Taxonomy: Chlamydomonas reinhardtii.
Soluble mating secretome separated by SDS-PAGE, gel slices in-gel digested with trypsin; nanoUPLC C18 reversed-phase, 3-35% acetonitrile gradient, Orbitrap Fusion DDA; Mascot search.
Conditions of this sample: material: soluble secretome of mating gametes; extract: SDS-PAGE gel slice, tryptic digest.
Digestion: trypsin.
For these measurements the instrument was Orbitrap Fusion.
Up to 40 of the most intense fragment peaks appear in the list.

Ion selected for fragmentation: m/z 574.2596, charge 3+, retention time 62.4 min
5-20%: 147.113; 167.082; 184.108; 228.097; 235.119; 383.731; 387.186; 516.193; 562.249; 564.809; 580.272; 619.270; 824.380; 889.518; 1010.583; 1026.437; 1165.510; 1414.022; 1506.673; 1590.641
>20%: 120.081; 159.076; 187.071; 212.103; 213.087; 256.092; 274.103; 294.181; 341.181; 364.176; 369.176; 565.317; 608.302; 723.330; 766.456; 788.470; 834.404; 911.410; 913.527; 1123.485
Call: DGTLPNPDSTDNAEFK
Posterior probability: 0.99
Modified residues: none; Calculated mass: 1719.7588 Da; Matched intensity: 57%; Bonds covered: 11 of 15; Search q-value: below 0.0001; From protein: Adenosylhomocysteinase (CHLRE_03g204250v5, A8IXE0); Residues: 159-174; Protein's organism: Chlamydomonas reinhardtii; Observed mass: 1719.757 Da
Assignments:
  212.103 internal PN
  911.410 y8
  274.103 b3
  213.087 internal PD
  256.092 b3-H2O
  294.181 y2
  723.330 y6
  369.176 b4-H2O
  159.076 internal GT
  1123.485 y10
  120.081 imm. F
  608.302 y5
  824.380 y7
  387.186 b4
  147.113 y1
  580.272 b6-H2O
  1026.437 y9
  562.249 y10++
  619.270 y11++
  516.193 internal PDSTD
  184.108 internal PN-CO